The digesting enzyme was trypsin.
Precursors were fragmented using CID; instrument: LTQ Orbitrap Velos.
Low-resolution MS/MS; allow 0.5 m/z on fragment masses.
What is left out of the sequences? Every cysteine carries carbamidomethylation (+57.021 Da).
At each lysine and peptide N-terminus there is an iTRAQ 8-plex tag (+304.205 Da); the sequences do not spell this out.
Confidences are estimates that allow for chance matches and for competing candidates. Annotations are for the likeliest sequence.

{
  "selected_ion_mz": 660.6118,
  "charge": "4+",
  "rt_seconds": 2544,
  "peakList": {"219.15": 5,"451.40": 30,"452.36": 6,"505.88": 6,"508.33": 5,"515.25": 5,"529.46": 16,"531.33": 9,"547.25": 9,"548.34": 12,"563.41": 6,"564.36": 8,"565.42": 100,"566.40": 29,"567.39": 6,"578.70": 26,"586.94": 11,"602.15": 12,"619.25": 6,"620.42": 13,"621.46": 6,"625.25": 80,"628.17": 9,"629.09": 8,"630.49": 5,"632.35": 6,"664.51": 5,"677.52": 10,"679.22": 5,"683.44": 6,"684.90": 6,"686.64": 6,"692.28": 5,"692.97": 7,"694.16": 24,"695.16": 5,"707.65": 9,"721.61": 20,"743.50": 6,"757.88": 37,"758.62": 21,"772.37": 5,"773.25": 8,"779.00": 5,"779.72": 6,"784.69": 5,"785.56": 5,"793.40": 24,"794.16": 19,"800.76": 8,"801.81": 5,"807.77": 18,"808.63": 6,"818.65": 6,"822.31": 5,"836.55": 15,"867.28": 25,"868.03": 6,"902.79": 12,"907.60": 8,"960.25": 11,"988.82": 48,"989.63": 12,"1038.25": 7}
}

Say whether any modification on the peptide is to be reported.
Yes. Mods: oxidation on M13.

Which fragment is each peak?
m/z 565.42: y2
m/z 988.82: b16^2+
m/z 757.88: b11^2+
m/z 451.40: y1
m/z 566.40: y2 M+1
m/z 867.28: b13^2+
m/z 793.40: b12^2+
m/z 694.16: b10^2+
m/z 721.61: y4
m/z 836.55: y5
m/z 620.42: b3
m/z 548.34: y2-NH3
m/z 902.79: b14^2+
m/z 960.25: b15^2+
m/z 586.94: b8^2+
m/z 677.52: b4
m/z 907.60: y6
m/z 1038.25: b17^2+
m/z 563.41: y8^2+
m/z 452.36: y1 M+1
m/z 621.46: b3 M+1
m/z 664.51: y3

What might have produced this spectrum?
TVDGPRELTLQAM[Oxidation]ADGVNK 99%

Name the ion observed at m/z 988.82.
m/z: 988.82 | Ion: b16^2+ | Description: the first 16 residues (TVDGPRELTLQAMADG), charge 2+

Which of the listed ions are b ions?
b3, b4, b8, b10, b11, b12, b13, b14, b15, b16 and b17.

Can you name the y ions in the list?
y1, y2, y3, y4, y5, y6 and y8.

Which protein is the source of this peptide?
Neuroendocrine convertase 2 (Pcsk2, P28841, Rattus norvegicus), residues 276 to 294.